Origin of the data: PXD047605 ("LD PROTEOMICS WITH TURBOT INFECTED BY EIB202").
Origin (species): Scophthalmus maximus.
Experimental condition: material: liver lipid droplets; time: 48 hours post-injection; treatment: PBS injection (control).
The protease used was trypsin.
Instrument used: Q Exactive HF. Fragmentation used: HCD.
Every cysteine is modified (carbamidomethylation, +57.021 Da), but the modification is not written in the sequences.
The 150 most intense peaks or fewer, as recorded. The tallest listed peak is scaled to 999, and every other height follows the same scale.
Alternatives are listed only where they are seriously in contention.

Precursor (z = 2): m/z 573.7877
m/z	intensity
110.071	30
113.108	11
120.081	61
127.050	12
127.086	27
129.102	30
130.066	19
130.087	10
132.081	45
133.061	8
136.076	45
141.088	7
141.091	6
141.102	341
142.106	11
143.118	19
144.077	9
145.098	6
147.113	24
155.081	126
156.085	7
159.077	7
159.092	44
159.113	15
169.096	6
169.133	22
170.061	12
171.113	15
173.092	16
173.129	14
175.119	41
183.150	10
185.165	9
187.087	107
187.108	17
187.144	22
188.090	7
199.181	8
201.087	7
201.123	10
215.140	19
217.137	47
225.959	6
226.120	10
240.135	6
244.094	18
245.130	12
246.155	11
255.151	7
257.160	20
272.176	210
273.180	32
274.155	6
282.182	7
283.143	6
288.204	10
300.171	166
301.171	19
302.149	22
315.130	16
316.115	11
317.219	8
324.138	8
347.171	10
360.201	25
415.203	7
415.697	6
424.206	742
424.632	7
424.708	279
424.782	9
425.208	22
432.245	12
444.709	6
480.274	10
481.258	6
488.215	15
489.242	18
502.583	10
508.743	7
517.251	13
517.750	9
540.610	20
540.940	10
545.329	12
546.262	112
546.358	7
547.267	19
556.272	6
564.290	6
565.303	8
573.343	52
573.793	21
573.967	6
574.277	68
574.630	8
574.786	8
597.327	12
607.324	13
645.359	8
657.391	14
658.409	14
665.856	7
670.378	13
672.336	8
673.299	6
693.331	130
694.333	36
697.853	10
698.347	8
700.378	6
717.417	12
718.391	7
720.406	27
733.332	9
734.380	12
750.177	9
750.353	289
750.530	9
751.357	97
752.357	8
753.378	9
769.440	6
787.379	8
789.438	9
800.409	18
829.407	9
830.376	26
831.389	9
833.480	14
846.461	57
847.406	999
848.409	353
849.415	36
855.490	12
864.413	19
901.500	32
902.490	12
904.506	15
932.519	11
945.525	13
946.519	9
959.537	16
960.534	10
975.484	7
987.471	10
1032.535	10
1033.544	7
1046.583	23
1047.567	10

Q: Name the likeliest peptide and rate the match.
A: {"LWPGFGENAR": "99%"}

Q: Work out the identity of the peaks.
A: 120.081: F immonium, 127.086: internal-PG-CO, 155.081: internal-PG, 156.085: internal-PG iso1, 159.092: W immonium, 175.119: y1, 244.094: internal-EN, 246.155: y2, 272.176: a2, 273.180: a2 iso1, 300.171: b2, 301.171: b2 iso1, 302.149: internal-PGF, 315.130: internal-ENA, 347.171: y6(2+), 360.201: y3, 415.203: y8-H2O(2+), 415.697: y8-NH3(2+), 424.206: y8(2+), 424.708: y8(2+) iso1, 425.208: y8(2+) iso2, 488.215: internal-PGFGE, 489.242: y4, 517.251: y9(2+), 517.750: y9(2+) iso1, 546.262: y5, 547.267: y5 iso1, 693.331: y6, 694.333: y6 iso1, 733.332: y7-NH3, 750.353: y7, 751.357: y7 iso1, 752.357: y7 iso2, 787.379: b7, 830.376: y8-NH3, 847.406: y8, 848.409: y8 iso1, 849.415: y8 iso2

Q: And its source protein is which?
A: phosphoenolpyruvate carboxykinase (GTP) (T1RKJ4), residues 536 to 545; number of other genes with the same peptide: 3.

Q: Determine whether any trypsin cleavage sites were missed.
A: No site was missed.

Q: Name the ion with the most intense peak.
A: The identity of the m/z 847.406 peak is y8: the last 8 residues (PGFGENAR), charge 1+.